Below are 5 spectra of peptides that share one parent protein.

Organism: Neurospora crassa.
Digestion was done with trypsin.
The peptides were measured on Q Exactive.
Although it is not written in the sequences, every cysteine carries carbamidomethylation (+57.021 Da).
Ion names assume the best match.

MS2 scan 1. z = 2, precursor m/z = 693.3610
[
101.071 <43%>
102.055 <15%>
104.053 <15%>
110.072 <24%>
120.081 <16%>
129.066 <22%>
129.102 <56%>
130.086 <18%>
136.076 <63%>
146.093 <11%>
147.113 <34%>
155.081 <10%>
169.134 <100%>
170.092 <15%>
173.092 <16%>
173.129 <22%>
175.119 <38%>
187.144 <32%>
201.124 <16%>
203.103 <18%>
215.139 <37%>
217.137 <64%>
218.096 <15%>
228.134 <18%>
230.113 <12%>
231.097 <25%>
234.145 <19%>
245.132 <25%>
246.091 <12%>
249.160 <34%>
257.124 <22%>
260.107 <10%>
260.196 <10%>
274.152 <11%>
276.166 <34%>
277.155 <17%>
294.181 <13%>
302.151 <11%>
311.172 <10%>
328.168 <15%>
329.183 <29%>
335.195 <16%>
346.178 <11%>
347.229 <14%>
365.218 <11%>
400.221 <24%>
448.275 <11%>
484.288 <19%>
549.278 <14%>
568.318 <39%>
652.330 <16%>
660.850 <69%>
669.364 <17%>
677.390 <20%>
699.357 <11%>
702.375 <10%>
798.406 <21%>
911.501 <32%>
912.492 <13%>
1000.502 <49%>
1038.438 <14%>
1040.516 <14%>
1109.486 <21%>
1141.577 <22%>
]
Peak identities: 102.06 [immonium E] | 104.05 [immonium M] | 110.07 [immonium H] | 129.10 [y1-H2O] | 130.09 [y1-NH3] | 147.11 [y1] | 217.14 [a2] | 245.13 [b2] | 260.20 [y2] | 328.17 [b3-H2O] | 346.18 [b3] | 347.23 [y3] | 484.29 [y4] | 652.33 [y6-NH3] | 669.36 [y6] | 798.41 [y7] | 911.50 [y8] | 1109.49 [b10-NH3] | 1141.58 [y10]
Call: LMTELENAHSLK
Certainty: very strong
Not ruled out: none

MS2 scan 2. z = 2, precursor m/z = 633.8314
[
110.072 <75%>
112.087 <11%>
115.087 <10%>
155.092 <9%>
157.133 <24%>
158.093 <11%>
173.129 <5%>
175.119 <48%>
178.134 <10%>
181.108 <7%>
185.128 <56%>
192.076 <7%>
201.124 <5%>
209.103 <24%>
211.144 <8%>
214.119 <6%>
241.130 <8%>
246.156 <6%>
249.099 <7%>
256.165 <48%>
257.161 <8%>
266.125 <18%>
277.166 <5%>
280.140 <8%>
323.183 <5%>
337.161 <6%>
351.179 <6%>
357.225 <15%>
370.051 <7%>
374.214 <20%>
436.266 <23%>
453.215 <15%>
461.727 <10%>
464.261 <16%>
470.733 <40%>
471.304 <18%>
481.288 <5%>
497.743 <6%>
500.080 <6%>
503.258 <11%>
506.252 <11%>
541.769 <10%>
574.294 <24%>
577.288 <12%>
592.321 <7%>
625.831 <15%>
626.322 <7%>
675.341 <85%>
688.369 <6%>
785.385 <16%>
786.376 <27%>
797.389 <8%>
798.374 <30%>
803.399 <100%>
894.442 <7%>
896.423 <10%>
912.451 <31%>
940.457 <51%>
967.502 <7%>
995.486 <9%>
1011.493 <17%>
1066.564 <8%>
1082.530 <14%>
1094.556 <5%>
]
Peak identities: 110.07 [immonium H] | 112.09 [immonium R-NH3] | 157.13 [a2] | 158.09 [y1-NH3] | 175.12 [y1] | 181.11 [int. AH-CO] | 185.13 [b2] | 209.10 [int. AH] | 214.12 [int. AAA] | 246.16 [y2] | 256.17 [b3] | 266.13 [int. HQ] | 280.14 [int. AAH] | 337.16 [int. AHQ] | 351.18 [int. AAAH] | 374.21 [y3] | 436.27 [a5] | 461.73 [y8-H2O 2+] | 464.26 [b5] | 470.73 [y8 2+] | 497.74 [y9-NH3 2+] | 503.26 [y4] | 506.25 [y9 2+] | 541.77 [y10 2+] | 574.29 [y5] | 577.29 [y11 2+] | 592.32 [b6] | 675.34 [y6] | 785.39 [y7-H2O] | 786.38 [y7-NH3] | 803.40 [y7] | 940.46 [y8] | 1011.49 [y9] | 1082.53 [y10]
Call: LAAAHQTAEQAR
Certainty: very strong
Not ruled out: none

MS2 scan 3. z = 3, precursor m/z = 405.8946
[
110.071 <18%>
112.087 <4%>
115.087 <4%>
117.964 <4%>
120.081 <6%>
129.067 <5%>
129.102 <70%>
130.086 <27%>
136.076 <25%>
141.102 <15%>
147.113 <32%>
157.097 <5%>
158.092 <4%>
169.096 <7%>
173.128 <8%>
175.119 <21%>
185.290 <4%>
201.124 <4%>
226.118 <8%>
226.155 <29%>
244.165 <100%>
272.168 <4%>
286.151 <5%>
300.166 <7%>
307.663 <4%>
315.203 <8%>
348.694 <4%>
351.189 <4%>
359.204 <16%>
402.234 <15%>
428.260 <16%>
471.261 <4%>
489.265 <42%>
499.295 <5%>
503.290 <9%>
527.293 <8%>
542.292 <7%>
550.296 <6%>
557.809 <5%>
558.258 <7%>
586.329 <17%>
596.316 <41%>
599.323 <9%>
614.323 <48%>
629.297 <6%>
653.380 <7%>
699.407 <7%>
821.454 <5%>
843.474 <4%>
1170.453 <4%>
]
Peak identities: 112.09 [immonium R-NH3] | 129.10 [y1-H2O] | 130.09 [y1-NH3] | 141.10 [int. PA-CO] | 147.11 [y1] | 169.10 [int. PA] | 173.13 [int. SI-CO] | 201.12 [int. SI] | 226.16 [y2-H2O] | 244.17 [y2] | 307.66 [b6 2+] | 315.20 [y3] | 359.20 [b3] | 402.23 [y4] | 471.26 [y5-H2O] | 489.27 [y5] | 499.30 [a5] | 527.29 [b5] | 557.81 [y11 2+] | 586.33 [a6] | 596.32 [b6-H2O] | 614.32 [b6]
Call: TTRPASISSAPK
Certainty: very strong
Not ruled out: none

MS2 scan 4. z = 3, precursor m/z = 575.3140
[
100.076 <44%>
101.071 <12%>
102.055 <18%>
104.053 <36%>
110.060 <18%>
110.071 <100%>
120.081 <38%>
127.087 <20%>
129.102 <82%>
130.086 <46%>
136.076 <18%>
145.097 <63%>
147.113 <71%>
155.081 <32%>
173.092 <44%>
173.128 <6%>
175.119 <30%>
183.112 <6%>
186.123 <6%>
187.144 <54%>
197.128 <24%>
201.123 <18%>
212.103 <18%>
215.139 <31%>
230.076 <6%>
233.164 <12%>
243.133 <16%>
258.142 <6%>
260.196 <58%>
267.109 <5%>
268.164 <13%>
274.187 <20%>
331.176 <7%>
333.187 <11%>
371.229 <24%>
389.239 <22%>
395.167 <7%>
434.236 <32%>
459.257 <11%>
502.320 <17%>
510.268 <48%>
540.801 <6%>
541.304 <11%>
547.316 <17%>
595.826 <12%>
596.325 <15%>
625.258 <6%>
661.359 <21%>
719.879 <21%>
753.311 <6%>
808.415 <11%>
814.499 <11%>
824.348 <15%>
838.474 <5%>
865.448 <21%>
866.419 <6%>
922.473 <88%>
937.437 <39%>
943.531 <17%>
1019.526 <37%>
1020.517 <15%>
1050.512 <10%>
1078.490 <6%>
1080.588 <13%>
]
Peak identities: 101.07 [immonium Q] | 102.06 [immonium E] | 110.07 [immonium H] | 129.10 [y1-H2O] | 130.09 [y1-NH3] | 145.10 [a2] | 147.11 [y1] | 155.08 [b2-H2O] | 173.09 [b2] | 260.20 [y2] | 268.16 [b3-H2O] | 371.23 [y3-H2O] | 389.24 [y3] | 395.17 [int. EQH] | 502.32 [y4] | 540.80 [y9 2+] | 595.83 [y10-H2O 2+] | 596.33 [y10-NH3 2+] | 719.88 [y12 2+] | 814.50 [y7] | 943.53 [y8] | 1080.59 [y9]
Call: ATLTEQHEQALIELK
Certainty: very strong
Not ruled out: none

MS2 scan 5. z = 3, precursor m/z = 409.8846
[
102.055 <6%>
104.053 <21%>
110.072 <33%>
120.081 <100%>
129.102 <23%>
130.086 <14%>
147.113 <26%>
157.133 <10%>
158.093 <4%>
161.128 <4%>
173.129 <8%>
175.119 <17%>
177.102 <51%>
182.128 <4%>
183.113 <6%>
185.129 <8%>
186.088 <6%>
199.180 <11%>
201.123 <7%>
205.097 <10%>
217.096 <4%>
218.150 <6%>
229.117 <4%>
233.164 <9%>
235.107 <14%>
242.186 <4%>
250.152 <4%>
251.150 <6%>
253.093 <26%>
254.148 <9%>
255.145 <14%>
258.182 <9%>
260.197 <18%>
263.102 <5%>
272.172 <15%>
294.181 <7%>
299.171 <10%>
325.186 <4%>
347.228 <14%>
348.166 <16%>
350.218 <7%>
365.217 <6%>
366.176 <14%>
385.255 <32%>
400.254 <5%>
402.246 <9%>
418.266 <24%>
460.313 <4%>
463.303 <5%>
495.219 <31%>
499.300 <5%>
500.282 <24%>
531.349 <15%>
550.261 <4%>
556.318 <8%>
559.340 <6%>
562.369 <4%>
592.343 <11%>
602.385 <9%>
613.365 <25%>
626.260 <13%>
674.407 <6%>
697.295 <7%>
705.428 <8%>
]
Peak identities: 102.06 [immonium E] | 104.05 [immonium M] | 110.07 [immonium H] | 129.10 [y1-H2O] | 130.09 [y1-NH3] | 147.11 [y1] | 201.12 [y4-NH3 2+] | 242.19 [y2-H2O] | 253.09 [b2] | 260.20 [y2] | 347.23 [y3] | 348.17 [b3-H2O] | 366.18 [b3] | 400.25 [y4-H2O] | 418.27 [y4] | 495.22 [b4] | 531.35 [y5] | 602.39 [y6] | 626.26 [b5] | 697.30 [b6]
Call: HDLEMALASLK
Certainty: very strong
Not ruled out: none

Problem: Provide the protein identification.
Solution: ELK domain-containing protein (NCU04826, Q7S6K9).

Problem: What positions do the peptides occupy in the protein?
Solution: TTRPASISSAPK (147-158), ATLTEQHEQALIELK (464-478), LMTELENAHSLK (1019-1030), LAAAHQTAEQAR (1075-1086), HDLEMALASLK (1160-1170).

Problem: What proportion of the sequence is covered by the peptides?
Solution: In residues: 62 of 1422, or 4%.